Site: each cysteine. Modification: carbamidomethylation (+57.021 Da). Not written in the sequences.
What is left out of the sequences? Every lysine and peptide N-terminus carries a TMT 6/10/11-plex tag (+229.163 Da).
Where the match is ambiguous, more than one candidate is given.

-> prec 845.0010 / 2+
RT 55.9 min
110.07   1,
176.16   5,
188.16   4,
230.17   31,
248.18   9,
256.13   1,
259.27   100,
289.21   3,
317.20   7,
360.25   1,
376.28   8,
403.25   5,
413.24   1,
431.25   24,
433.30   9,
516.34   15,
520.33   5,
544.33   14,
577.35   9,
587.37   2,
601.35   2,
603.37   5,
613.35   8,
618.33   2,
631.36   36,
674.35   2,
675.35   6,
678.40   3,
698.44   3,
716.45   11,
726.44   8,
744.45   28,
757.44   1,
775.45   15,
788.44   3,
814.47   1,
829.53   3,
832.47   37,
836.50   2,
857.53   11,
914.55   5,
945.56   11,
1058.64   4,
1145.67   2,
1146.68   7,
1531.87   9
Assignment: SNISLIGPTGSGK, firm, 99%
Modifications: only the fixed ones | Molecular formula: C68[13C]8H131N17[15N]2O23 | Precursor error: +0.0 ppm | Species: Bacillus subtilis | Order not shown by the fragments: none
Assignments:
- intact tag, 230.17
- int(GPT), 256.13
- a1, 289.21
- b1, 317.20
- y1, 376.28
- a2, 403.25
- b2-H2O, 413.24
- b2, 431.25
- y2, 433.30
- a3, 516.34
- y3, 520.33
- b3, 544.33
- y4, 577.35
- a4, 603.37
- b4-H2O, 613.35
- b4, 631.36
- y5, 678.40
- a5, 716.45
- b5-H2O, 726.44
- b5, 744.45
- y6-H2O, 757.44
- y6, 775.45
- y7-H2O, 814.47
- a6, 829.53
- y7, 832.47
- b6, 857.53
- b7, 914.55
- y8, 945.56
- y9, 1058.64
- y10, 1145.67

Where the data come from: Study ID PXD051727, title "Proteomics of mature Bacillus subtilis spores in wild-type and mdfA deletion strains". organism=Bacillus subtilis PY79. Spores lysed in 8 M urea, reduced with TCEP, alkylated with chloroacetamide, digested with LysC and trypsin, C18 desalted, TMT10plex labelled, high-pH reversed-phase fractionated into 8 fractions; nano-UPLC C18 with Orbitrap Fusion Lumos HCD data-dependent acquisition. The sample: strain: PY79; material: mature spores; extract: high pH reversed-phase peptide fraction; fraction: 6. Digested with trypsin.